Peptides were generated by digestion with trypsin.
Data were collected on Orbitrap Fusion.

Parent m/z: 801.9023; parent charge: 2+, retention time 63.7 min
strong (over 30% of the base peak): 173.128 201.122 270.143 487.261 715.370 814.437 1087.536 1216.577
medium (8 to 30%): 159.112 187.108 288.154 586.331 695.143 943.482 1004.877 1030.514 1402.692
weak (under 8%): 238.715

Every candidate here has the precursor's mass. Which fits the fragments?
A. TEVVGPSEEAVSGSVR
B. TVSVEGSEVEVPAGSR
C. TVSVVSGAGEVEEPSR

Pick B, TVSVEGSEVEVPAGSR. Tally of matched b and y ions: 0 for A, 10 for B and 4 for C.

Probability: 0.99
Fragment ions:
y5 487.261
y11 1087.536
a2 173.128
y12 1216.577
y7 715.370
b2 201.122
y8 814.437
b3-H2O 270.143
y10 1030.514
y6 586.331
y9 943.482
int VS-CO 159.112
int VS 187.108
b3 288.154